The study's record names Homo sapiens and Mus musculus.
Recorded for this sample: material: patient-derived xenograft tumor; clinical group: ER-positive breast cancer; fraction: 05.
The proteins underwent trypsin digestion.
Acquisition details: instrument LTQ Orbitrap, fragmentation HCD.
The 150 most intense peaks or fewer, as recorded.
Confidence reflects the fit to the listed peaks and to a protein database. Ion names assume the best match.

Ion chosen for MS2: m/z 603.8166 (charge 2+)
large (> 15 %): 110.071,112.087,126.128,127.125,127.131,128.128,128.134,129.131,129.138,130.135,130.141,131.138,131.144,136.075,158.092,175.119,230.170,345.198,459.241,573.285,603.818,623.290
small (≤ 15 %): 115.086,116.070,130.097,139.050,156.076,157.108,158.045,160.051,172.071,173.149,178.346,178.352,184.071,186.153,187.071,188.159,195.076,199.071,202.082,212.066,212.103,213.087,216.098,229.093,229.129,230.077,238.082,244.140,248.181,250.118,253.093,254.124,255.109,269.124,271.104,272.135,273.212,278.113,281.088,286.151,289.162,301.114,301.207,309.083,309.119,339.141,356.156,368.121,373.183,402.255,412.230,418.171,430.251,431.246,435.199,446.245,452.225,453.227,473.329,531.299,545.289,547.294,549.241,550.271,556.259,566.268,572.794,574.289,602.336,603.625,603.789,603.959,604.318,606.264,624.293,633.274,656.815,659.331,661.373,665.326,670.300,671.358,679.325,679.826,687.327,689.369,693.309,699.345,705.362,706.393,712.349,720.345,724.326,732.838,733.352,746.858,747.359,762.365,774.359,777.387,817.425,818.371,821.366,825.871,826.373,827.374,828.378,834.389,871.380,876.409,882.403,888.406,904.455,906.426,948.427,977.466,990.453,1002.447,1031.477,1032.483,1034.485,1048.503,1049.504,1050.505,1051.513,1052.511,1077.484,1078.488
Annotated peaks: [(175.119, "y1"), (777.387, "y7"), (906.426, "y8"), (301.207, "b1"), (430.251, "b2"), (531.299, "b3"), (689.369, "b5"), (817.425, "b6"), (904.455, "b7"), (157.108, "y1-H2O"), (158.092, "y1-NH3"), (286.151, "y2-NH3"), (373.183, "y3-NH3"), (671.358, "b5-H2O"), (273.212, "a1"), (402.255, "a2"), (661.373, "a5"), (603.818, "precursor 2+"), (112.087, "imm R-NH3"), (230.170, "intact tag"), (126.128, "tag reporter"), (127.125, "tag reporter"), (127.131, "tag reporter"), (128.128, "tag reporter"), (128.134, "tag reporter"), (129.131, "tag reporter"), (129.138, "tag reporter"), (130.135, "tag reporter"), (130.141, "tag reporter"), (131.138, "tag reporter"), (131.144, "tag reporter"), (604.318, "precursor 2+ isotope")]
Assignment: [TMT6plex]-AETASQSQR
Estimated probability: 99%
Other contenders: none
Modified residues: a TMT 6/10/11-plex tag on the N-terminus; Calculated monoisotopic mass: 1205.6203 Da; Intensity explained: 54%; Backbone bonds with an ion: 7 of 8; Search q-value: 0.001; From protein: Protein SCAF11 (SCAF11, Q99590); Stretches of unproven order: A4-S5